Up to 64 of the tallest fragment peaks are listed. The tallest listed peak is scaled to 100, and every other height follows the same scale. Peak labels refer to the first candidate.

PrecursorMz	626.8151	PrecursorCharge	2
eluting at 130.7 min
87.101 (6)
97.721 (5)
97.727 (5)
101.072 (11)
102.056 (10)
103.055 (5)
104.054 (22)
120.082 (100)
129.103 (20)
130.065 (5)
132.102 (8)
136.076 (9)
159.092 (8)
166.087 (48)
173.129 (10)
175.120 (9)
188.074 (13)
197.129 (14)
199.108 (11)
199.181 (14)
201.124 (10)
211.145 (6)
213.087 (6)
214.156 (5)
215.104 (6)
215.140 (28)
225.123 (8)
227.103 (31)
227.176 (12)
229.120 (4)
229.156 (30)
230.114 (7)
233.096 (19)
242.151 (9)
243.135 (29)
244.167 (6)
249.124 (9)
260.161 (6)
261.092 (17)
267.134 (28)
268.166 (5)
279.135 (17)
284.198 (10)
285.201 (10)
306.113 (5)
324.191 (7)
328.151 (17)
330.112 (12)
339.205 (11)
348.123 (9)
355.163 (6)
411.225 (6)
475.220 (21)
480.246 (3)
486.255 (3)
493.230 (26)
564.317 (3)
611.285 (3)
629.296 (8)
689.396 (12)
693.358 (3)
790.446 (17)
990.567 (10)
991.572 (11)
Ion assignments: 102.056 (a1), 104.054 (immonium M), 120.082 (immonium F), 166.087 (y1), 199.108 (internal PE-CO), 211.145 (internal LP), 215.140 (a2), 225.123 (b2-H2O), 227.103 (internal PE), 243.135 (b2), 249.124 (y2-H2O), 267.134 (y2), 306.113 (internal SSM), 324.191 (b3-H2O), 328.151 (internal PET), 411.225 (b4-H2O), 475.220 (y4-H2O), 493.230 (y4), 629.296 (b6-H2O)
Call: ELVSSMLPETF (85%)
Molecular formula: C56H89N11O19S
Matched intensity: 50%
Bonds covered: 4 of 10
Taxon: Nematostella vectensis
Observed mass: 1251.616 Da
Specificity: one end was not made by the enzyme

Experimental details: The sample derives from Nematostella vectensis. Sample conditions: material: whole polyps (3 females pooled); strain: North Carolina population; treatment: control (20 °C, normal conditions). Enzymatic digestion was performed using trypsin. Instrument used: Q Exactive. Fragmentation used: HCD.